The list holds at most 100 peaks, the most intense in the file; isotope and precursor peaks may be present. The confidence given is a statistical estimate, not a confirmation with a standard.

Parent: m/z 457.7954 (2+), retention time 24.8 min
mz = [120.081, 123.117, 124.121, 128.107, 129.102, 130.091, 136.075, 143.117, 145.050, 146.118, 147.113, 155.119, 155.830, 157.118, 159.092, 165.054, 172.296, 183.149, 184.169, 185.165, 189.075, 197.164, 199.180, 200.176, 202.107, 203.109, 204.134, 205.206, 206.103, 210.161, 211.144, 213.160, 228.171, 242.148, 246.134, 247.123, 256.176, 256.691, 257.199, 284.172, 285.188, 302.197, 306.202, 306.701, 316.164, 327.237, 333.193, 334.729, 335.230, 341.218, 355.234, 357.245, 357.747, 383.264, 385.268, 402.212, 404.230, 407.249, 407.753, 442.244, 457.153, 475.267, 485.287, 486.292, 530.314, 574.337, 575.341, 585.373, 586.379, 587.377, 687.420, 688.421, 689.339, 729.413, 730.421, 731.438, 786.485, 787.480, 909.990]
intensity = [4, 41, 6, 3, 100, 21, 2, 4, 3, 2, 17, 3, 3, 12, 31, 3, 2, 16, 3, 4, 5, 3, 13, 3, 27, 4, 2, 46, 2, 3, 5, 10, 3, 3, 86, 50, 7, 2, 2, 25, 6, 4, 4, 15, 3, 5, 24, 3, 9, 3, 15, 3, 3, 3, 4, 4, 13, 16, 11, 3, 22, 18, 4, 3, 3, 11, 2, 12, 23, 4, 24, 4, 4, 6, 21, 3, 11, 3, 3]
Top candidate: KVIVAAWK (99%)
Calculated mass: 913.5749 Da
Share of listed intensity explained: 30%
Bonds covered: 7 of 7
Organism: Pyrococcus furiosus
Peak assignments:
* 147.113 = y1
* 333.193 = y2
* 404.230 = y3
* 475.267 = y4
* 574.337 = y5
* 687.420 = y6
* 786.485 = y7
* 228.171 = b2
* 129.102 = y1-H2O
* 316.164 = y2-NH3
* 210.161 = b2-H2O
* 211.144 = b2-NH3
* 200.176 = a2
* 159.092 = immonium W
* 575.341 = y5 isotope
* 688.421 = y6 isotope

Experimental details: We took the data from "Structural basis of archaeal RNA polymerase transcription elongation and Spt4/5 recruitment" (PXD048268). Sample from Pyrococcus furiosus. Conditions of this sample: material: His-tag affinity eluate from cell lysate; genotype: His-tagged rpoD (RNA polymerase subunit D); treatment: pulldown bait: His-tagged RNA polymerase; time: 12 hours growth; medium: half-strength SME with yeast extract, peptone, pyruvate; setting: 95 °C, anaerobic. Enzymatic digestion was performed using trypsin. Source instrument: Q Exactive HF.